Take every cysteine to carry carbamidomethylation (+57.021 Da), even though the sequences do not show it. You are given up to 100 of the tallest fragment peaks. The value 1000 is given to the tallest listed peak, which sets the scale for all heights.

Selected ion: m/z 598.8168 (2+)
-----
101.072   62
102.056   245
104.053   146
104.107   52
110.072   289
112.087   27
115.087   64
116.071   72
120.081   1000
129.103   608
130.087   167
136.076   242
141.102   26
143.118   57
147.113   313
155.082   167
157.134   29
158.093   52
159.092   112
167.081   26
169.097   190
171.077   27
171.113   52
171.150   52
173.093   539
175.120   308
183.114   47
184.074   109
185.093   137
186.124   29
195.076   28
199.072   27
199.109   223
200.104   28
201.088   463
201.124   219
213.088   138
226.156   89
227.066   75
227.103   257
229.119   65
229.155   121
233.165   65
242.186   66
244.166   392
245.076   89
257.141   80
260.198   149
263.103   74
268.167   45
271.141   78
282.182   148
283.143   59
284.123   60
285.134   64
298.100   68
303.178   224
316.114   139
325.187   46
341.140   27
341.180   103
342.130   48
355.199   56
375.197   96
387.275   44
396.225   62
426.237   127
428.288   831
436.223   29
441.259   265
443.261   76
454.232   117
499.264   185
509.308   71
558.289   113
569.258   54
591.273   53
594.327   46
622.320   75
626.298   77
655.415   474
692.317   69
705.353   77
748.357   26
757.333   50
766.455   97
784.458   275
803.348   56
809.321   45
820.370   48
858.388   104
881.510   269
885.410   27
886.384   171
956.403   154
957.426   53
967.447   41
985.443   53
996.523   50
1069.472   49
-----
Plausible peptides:
1. AEDPEGGLPALK: 0.90
PTMs: none | Bonds covered: 7 of 11 | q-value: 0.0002 | Protein: Carbamoyl phosphate synthase arginine-specific large chain, mitochondrial (arg-3, Q7SH52) | Taxon: Neurospora crassa | Residues the ladder does not order: A1-E2, G6-L8, P9-A10
Annotation:
- E immonium, 102.056
- y1-H2O, 129.103
- y1-NH3, 130.087
- y1, 147.113
- a2, 173.093
- b2, 201.088
- y2-H2O, 242.186
- y2, 260.198
- int GLP, 268.167
- int LPA, 282.182
- int PEG, 284.123
- b3, 316.114
- int GGLP, 325.187
- int EDP, 342.130
- y4, 428.288
- y9²⁺, 441.259
- int PEGGL, 454.232
- y7, 655.415
- y8, 784.458
- y9, 881.510

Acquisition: The specimen is from Neurospora crassa. Conditions of this sample: strain: FGSC 2489; genotype: wild type; medium: Vogel's salts, pre-grown on 2% sucrose; treatment: D-xylose; dose: 2 mM; time: 2 minute. Protease used: trypsin. MS used: Q Exactive.